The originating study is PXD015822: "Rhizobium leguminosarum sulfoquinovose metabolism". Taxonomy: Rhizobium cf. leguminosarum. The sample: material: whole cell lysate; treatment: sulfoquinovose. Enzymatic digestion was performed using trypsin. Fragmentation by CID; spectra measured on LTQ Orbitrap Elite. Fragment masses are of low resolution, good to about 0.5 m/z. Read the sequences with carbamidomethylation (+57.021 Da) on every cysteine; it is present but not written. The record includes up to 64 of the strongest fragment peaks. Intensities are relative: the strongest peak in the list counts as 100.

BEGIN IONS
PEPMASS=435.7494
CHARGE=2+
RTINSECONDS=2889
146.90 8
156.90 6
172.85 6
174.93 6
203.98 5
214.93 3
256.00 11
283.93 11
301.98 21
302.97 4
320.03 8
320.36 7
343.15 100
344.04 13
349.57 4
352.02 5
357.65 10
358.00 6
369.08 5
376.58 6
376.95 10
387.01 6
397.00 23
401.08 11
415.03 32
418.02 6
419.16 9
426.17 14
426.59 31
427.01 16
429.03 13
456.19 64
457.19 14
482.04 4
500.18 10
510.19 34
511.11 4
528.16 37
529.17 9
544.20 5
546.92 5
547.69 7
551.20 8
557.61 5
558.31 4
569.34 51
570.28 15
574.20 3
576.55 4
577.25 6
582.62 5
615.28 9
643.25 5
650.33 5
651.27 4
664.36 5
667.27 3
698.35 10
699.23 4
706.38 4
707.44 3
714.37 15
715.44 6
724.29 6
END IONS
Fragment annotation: y3 343.15, y4 456.19, y5 569.34, b5 528.16, b5-H2O 510.19, b4 415.03, precursor-H2O(2+) 426.59, b4-H2O 397.00, b3 301.98, y5 isotope 570.28, y4 isotope 457.19, b3-H2O 283.93, y6 698.35, a5 500.18, b5 isotope 529.17, b7 724.29, y6 isotope 699.23
Peptide: N[+0.9840]GEIIPVK
Probability correct: 99%
Runners-up: none
Chemical formula: C39H67N9O13
Monoisotopic mass: 869.4858 Da
Precursor error: -1.8 ppm
Precursor neutral mass: 869.484 Da
Residues the ladder does not order: N1-G2, P6-V7